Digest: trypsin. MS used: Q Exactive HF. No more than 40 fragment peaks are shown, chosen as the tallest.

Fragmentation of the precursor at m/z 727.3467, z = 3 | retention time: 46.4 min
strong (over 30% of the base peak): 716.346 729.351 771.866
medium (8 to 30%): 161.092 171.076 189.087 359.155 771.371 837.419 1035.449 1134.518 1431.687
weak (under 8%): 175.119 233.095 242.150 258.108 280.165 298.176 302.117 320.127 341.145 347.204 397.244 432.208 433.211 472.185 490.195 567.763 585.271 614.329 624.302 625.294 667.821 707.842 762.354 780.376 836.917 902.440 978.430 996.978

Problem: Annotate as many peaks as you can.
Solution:
- y1, 175.119
- y3, 347.204
- y5, 625.294
- y6, 762.354
- y8, 978.430
- y9, 1035.449
- y10, 1134.518
- y10^2, 567.763
- y11^2, 624.302
- y12^2, 667.821
- y13, 1431.687
- y13^2, 716.346
- y14^2, 780.376
- y15^2, 836.917
- y16^2, 902.440
- b2, 189.087
- y14-18^2, 771.371
- y14-17^2, 771.866
- b2-18, 171.076
- b3-18, 258.108
- b4-18, 359.155
- b5-18, 490.195
- a2, 161.092
- int TM, 233.095
- int LQ, 242.150
- int PSI-18, 280.165
- int PSI, 298.176
- int STM-18, 302.117
- int STM, 320.127
- int PSIV, 397.244
- int STML, 433.211
- y15^2 isotope, 837.419

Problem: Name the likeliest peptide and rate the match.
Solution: STSTMLQPSIVGSEHYDTAR
Posterior probability: 99%